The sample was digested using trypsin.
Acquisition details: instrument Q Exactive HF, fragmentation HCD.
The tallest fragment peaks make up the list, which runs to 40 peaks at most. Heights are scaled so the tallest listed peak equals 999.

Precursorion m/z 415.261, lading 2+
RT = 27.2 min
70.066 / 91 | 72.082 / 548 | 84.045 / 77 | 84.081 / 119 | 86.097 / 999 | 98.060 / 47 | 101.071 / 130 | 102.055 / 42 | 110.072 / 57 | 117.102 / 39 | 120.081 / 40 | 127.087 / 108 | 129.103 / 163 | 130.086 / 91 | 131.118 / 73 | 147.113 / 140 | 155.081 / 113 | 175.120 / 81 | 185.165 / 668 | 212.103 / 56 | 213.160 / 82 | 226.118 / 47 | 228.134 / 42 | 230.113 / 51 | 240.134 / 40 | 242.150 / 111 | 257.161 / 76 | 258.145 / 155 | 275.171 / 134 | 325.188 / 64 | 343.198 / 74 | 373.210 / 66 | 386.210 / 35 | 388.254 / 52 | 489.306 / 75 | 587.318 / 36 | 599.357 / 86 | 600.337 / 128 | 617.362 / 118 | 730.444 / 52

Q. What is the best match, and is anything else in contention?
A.
- VIQTIQK, probability 0.99

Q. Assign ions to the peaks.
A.
72.08  immonium V
84.05  immonium Q-NH3
84.08  immonium K-NH3
86.10  immonium L/I
101.07  immonium Q
129.10  y1-H2O
130.09  y1-NH3
147.11  y1
185.17  a2
212.10  internal-QT-H2O
213.16  b2
230.11  internal-QT
242.15  internal-IQ
257.16  y2-H2O
258.15  y2-NH3
275.17  y2
325.19  internal-IQT-H2O
343.20  internal-IQT
388.25  y3
489.31  y4
599.36  y5-H2O
600.34  y5-NH3
617.36  y5
730.44  y6

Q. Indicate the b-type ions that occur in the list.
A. b2.

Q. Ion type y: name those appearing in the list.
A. y1, y2, y3, y4, y5 and y6.

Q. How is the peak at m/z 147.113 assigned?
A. m/z: 147.113 | Ion: y1 | Description: the last residue (K), charge 1+